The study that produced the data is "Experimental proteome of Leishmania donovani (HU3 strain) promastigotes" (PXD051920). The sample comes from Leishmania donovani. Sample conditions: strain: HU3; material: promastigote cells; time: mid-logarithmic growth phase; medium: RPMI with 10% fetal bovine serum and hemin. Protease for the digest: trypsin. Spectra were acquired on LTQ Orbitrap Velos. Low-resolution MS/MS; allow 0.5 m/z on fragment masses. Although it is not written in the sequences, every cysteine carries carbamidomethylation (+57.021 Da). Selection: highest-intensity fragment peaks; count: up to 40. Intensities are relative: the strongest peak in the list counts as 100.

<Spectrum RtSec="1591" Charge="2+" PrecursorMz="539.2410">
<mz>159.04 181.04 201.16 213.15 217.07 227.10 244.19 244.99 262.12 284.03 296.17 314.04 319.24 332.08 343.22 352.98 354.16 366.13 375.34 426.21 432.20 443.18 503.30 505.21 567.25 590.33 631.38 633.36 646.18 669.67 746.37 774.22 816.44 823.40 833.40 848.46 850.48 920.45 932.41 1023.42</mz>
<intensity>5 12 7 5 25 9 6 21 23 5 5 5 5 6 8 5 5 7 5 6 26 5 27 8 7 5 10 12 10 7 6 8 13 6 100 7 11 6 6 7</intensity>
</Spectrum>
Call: DESDQAGLDK [0.99]
PTMs: none; Calculated mass: 1076.4622 Da; Bond coverage: 7 of 9; Stretches of unproven order: D1-E2, D9-K10
Annotated peaks: y2 at 262.12, y3 at 375.34, y4 at 432.20, y5 at 503.30, y6 at 631.38, y7 at 746.37, y8 at 833.40, b2 at 244.99, b3 at 332.08, b6 at 646.18, y2-H2O at 244.19, b2-H2O at 227.10, b3-H2O at 314.04, a2 at 217.07, b8 or y8-NH3 at 816.44